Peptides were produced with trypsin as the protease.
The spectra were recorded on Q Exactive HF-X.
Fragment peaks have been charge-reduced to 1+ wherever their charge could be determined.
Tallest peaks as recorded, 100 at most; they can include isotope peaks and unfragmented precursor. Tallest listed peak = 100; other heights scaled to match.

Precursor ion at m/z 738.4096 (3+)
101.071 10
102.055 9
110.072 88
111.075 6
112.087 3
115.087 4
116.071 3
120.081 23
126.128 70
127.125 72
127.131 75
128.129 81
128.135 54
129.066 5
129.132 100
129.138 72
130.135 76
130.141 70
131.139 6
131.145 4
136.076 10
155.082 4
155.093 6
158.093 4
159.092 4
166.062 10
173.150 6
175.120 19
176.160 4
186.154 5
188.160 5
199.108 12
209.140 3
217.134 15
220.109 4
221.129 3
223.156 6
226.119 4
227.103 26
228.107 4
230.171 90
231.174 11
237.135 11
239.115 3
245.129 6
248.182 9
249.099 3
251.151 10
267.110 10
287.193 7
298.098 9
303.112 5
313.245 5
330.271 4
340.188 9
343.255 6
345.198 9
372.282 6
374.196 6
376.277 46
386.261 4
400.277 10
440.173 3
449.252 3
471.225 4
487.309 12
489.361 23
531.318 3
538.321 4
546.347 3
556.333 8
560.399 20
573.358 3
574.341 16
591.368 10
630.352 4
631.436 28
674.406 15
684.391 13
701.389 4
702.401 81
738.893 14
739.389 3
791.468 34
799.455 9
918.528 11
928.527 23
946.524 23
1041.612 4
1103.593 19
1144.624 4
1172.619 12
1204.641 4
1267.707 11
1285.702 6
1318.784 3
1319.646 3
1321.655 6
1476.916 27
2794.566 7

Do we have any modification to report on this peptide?
Yes, the following: a TMT 6/10/11-plex tag on the N-terminus, carbamidomethylation on C12 and a TMT 6/10/11-plex tag on K16.

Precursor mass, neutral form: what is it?
Multiplying (m/z − 1.00728) by 3 gives a neutral mass of 2212.207 Da.

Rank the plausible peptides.
(tmt)-GISSQPFPELHC(cam)AALK(tmt)
Conf.: 0.99

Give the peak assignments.
129.13 (reporter ion); 230.17 (intact tag); 110.07 (imm. H); 702.40 (b5); 128.13 (reporter ion); 130.14 (reporter ion); 127.13 (reporter ion); 127.13 (reporter ion); 129.14 (reporter ion); 130.14 (reporter ion); 126.13 (reporter ion); 128.14 (reporter ion); 376.28 (y1); 791.47 (y5); 631.44 (y4); 227.10 (int PE); 946.52 (b7); 928.53 (y6); 489.36 (y2); 120.08 (imm. F); 560.40 (y3); 574.34 (b4); 217.13 (int PF-CO); 674.41 (a5); 684.39 (b5-H2O); 487.31 (b3); 199.11 (int PE-CO); 1172.62 (b9); 1267.71 (y9); 918.53 (a7); 231.17 (intact tag isotope); 101.07 (imm. Q); 400.28 (b2); 251.15 (int LH); 102.06 (imm. E); 298.10 (int HC(cam)); 799.46 (b6); 340.19 (int PEL); 556.33 (b4-H2O); 287.19 (b1); 131.14 (reporter ion); 245.13 (int PF); 1285.70 (b10); 372.28 (a2); 111.08 (imm. H isotope); 223.16 (int LH-CO); 303.11 (int C(cam)AA); 226.12 (int QP); 131.15 (reporter ion); 471.23 (int PFPE); 1041.61 (y7); 228.11 (int PE isotope); 1144.62 (a9); 440.17 (int HC(cam)AA); 546.35 (a4)

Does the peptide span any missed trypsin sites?
None were missed.